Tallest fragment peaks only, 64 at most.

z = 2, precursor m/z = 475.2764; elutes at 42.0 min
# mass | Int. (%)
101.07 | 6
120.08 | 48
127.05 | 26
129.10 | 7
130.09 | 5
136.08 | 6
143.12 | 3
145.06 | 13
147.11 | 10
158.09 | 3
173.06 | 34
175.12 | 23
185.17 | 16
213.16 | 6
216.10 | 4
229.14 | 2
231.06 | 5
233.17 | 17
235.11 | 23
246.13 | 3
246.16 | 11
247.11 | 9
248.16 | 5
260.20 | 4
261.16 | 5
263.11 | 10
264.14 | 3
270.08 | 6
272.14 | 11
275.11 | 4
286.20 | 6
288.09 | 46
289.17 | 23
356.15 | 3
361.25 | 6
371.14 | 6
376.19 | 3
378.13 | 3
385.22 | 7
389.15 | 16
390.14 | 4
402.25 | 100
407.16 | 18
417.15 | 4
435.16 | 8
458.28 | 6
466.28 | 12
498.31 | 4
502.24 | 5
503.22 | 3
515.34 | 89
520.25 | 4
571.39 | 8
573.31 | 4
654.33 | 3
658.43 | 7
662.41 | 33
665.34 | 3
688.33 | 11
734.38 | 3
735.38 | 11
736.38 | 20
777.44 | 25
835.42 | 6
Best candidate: QYSPLTLK 90%
PTMs: none
Formula: C44H72N10O13
Calculated mass: 948.5280 Da
Matched intensity: 10%
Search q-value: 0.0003
Measured neutral mass: 948.538 Da
Assigned peaks: 101.07: a1, 129.10: y1-18, 130.09: y1-17, 136.08: immonium Y, 147.11: y1, 260.20: y2, 264.14: a2, 275.11: b2-17, 286.20: y5(2+), 361.25: y3, 466.28: precursor-18(2+), 571.39: y5, 658.43: y6
Probable co-eluting peptide: GDDFIINR, charge 2, m/z 475.25; its peaks: 173.06: b2, 175.12: y1, 288.09: b3, 289.17: y2, 402.25: y3, 435.16: b4, 515.34: y4, 662.41: y5, 777.44: y6

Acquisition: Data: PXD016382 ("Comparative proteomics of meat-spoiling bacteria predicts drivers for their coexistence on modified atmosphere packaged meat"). Conditions of this sample: material: bacterial cells; medium: meat simulation medium; time: exponential growth phase. Protease: trypsin. Fragmentation: HCD; instrument: Q Exactive HF-X.